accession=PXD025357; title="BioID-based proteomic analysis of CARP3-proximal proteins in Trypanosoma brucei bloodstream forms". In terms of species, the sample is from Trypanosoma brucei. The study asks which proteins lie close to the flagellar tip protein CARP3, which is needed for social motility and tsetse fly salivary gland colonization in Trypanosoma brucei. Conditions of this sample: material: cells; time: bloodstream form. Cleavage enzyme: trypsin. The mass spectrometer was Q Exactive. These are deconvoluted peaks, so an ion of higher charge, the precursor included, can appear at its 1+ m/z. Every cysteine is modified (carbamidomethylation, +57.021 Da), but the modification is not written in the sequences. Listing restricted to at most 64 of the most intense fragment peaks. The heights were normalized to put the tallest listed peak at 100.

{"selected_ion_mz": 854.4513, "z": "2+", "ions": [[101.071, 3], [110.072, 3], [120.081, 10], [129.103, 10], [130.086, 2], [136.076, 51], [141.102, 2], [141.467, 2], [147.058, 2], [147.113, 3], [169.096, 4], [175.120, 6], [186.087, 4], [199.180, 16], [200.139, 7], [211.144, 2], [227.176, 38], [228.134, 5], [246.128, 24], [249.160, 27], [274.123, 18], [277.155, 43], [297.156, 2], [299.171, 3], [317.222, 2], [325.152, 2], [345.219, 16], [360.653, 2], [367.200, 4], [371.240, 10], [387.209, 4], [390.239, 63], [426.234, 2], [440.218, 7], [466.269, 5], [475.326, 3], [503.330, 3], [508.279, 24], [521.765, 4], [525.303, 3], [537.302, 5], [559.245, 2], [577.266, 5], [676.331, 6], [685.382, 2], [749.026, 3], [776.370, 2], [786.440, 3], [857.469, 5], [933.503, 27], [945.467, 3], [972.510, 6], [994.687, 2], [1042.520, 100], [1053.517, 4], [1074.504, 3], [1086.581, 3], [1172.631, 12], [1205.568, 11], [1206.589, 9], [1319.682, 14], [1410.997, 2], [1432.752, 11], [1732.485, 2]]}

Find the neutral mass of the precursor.
The neutral mass is 1706.888 Da, from (m/z − 1.00728) × 2.

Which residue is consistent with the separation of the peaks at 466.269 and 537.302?
Peak-to-peak difference 71.033; matches alanine (A), residue mass 71.037.

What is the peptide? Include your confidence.
LLYLYPGSTYAVGYK - confident

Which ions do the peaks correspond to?
mz,ion
1042.520,y10
390.239,b3
136.076,immonium Y
277.155,internal LY
227.176,b2
249.160,internal LY-CO
199.180,a2
1205.568,y11
129.103,y1-H2O
440.218,internal YLY
537.302,y5
466.269,y4
577.266,internal PGSTYA
228.134,internal AVG
521.765,y10²⁺
367.200,y3
147.113,y1
503.330,b4
475.326,a4
945.467,y9
130.086,y1-NH3

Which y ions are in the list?
y1, y3, y4, y5, y9, y10 and y11.

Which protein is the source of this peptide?
Mitochondrial carrier protein, putative (10C8.285, Q587G5), residues 78 to 92.

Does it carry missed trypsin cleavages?
No site was missed.